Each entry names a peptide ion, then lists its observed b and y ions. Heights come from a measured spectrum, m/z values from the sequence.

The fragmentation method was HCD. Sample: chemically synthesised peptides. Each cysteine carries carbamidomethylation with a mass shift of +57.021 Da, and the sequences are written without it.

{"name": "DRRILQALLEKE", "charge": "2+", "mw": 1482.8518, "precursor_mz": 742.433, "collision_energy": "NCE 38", "mz_values": [148.060, 272.135, 276.155, 391.735, 405.198, 427.254, 428.236, 483.796, 518.282, 540.338, 604.859, 668.907, 684.920, 966.584, 1208.711], "intensity_values": [57.0, 8.0, 88.0, 28.0, 22.0, 59.0, 10.0, 87.0, 14.0, 53.0, 78.0, 100.0, 79.0, 13.0, 13.0], "label": ["y1", "b2", "y2", "b6^2", "y3", "b7^2", "b3", "b8^2", "y4", "b9^2", "b10^2", "b11^2", "y11^2", "b8", "b10"]}

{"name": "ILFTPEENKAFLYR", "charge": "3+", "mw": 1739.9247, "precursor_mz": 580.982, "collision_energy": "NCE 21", "mz_values": [227.175, 374.244, 475.292, 633.828, 669.372, 684.351, 757.886, 814.428], "intensity_values": [31.0, 3.0, 2.0, 28.0, 1.0, 16.0, 100.0, 13.0], "label": ["b2", "b3", "b4", "y10^2", "y5", "y11^2", "y12^2", "y13^2"]}

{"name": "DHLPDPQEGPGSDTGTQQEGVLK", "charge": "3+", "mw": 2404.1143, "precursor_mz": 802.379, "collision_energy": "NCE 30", "mz_values": [147.113, 253.093, 260.197, 359.265, 366.177, 402.188, 416.287, 463.230, 466.709, 495.220, 545.329, 578.257, 673.388, 675.310, 708.852, 737.363, 801.446, 803.368, 902.494, 914.440, 932.411, 959.516, 989.432, 1060.563, 1175.590, 1262.622, 1319.644, 1473.718], "intensity_values": [37.0, 82.6, 43.5, 4.3, 100.0, 10.9, 28.3, 6.5, 6.5, 13.0, 26.1, 78.3, 23.9, 8.7, 60.9, 30.4, 15.2, 39.1, 19.6, 13.0, 39.1, 50.0, 50.0, 34.8, 26.1, 10.9, 10.9, 6.5], "label": ["y1", "b2", "y2", "y3", "b3", "b7^2", "y4", "b4", "b8^2", "b9^2", "y5", "b5", "y6", "b6", "y14^2", "y15^2", "y7", "b7", "y8", "y18^2", "b8", "y9", "b9", "y10", "y11", "y12", "y13", "y15"]}

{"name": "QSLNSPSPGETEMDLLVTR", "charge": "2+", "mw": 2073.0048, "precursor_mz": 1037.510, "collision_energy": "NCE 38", "mz_values": [175.119, 216.098, 276.167, 329.182, 375.235, 443.225, 488.319, 530.257, 601.403, 680.842, 716.430, 724.359, 772.885, 847.471, 976.513, 1077.561, 1206.604, 1263.625, 1360.678, 1447.710, 1544.762, 1631.795, 1745.837], "intensity_values": [20.0, 25.0, 19.0, 19.0, 21.0, 5.0, 18.0, 4.0, 100.0, 26.0, 19.0, 1.0, 1.0, 27.0, 18.0, 40.0, 9.0, 24.0, 86.0, 17.0, 58.0, 9.0, 5.0], "label": ["y1", "b2", "y2", "b3", "y3", "b4", "y4", "b5", "y5", "y12^2", "y6", "y13^2", "y14^2", "y7", "y8", "y9", "y10", "y11", "y12", "y13", "y14", "y15", "y16"]}

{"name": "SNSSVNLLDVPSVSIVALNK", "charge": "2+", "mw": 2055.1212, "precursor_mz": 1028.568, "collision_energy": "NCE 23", "mz_values": [147.113, 202.082, 261.156, 289.114, 374.240, 376.146, 445.277, 475.215, 544.345, 589.258, 657.429, 702.342, 744.461, 815.426, 928.030, 930.453, 1027.615, 1029.521, 1126.683, 1241.710, 1312.674, 1354.794, 1467.878, 1512.790, 1581.921, 1611.859, 1680.990, 1682.896, 1795.980], "intensity_values": [1.0, 1.0, 8.0, 1.0, 5.0, 2.0, 10.0, 4.0, 9.0, 4.0, 2.0, 13.0, 8.0, 9.0, 2.0, 12.0, 100.0, 35.0, 18.0, 37.0, 2.0, 29.0, 8.0, 3.0, 14.0, 3.0, 1.0, 2.0, 2.0], "label": ["y1", "b2", "y2", "b3", "y3", "b4", "y4", "b5", "y5", "b6", "y6", "b7", "y7", "b8", "y18^2", "b9", "y10", "b10", "y11", "y12", "b13", "y13", "y14", "b15", "y15", "b16", "y16", "b17", "b18"]}